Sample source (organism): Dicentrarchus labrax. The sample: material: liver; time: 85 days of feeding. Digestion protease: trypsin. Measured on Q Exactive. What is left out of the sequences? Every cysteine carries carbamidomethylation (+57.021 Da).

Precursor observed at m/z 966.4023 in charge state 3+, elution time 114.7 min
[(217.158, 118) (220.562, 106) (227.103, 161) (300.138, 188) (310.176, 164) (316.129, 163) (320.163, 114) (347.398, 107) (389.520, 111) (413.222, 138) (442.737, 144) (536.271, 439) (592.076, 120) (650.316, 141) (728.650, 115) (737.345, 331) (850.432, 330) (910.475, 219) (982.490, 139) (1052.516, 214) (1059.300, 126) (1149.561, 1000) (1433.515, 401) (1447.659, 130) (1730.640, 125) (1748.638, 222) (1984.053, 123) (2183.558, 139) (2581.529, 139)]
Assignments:
* 227.10 = int. EP
* 300.14 = int. PAM
* 310.18 = y2
* 316.13 = int. EW
* 413.22 = int. PAMI
* 536.27 = y4
* 650.32 = y5
* 737.35 = y6
* 850.43 = y7
* 1052.52 = y9
* 1149.56 = y10
* 1433.52 = b12
* 1447.66 = y12-NH3
* 1730.64 = b14-H2O
* 1748.64 = b14
Candidate: KPDDWDEDMDGEWEPAMISNPEYK
Conf.: 0.90
Chemical formula: C126H177N29O46S2; Theoretical neutral mass: 2896.1844 Da; Mass error: +0.2 ppm; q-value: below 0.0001; Precursor neutral mass: 2896.185 Da; Order not fixed by the main ion series: K1-E12, W13-E14, A16-M17, P21-E22, Y23-K24